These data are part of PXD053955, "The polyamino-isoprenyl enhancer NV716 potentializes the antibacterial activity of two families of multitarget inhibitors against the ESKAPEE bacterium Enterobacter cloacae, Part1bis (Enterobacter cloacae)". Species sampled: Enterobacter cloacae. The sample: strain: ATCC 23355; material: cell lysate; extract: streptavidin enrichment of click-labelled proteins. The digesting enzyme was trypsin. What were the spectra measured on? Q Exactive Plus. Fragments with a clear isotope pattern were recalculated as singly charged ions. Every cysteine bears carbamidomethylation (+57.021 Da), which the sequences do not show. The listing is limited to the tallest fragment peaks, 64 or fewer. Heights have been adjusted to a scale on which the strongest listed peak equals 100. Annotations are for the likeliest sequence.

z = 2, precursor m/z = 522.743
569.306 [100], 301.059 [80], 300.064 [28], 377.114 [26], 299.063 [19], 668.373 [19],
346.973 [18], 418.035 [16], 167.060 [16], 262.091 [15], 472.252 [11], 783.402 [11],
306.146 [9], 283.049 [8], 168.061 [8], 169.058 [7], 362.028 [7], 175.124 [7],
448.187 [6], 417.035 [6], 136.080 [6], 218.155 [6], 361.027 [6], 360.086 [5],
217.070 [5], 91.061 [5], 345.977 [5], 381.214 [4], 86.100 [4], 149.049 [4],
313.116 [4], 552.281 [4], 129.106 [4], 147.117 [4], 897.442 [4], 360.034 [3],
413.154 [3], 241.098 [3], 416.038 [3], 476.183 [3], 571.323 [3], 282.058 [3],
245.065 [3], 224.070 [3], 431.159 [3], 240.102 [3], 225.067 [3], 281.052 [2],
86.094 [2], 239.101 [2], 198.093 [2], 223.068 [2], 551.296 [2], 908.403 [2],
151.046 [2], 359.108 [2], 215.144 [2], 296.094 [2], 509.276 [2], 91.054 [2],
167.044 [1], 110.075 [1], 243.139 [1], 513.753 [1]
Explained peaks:
y4	472.252
y5	569.306
y6	668.373
y7	783.402
y8	897.442
b3	377.114
b4	476.183
y5-H2O	551.296
y5-NH3	552.281
b3-CH4SO	313.116
b3-NH3	360.086
a4	448.187
Shortlist:
1. M[Oxidation]NDVPPAER [99%]
Mods: oxidation on M1; Calculated mass: 1043.4706 Da; Share of listed intensity explained: 35%; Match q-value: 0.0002; From protein: Maltose/maltodextrin ABC transporter ATP-binding protein MalK (malK, A0A7H8UB41); Residues: 67-75; Precursor neutral mass: 1043.471 Da; Residues the ladder does not order: P6-R9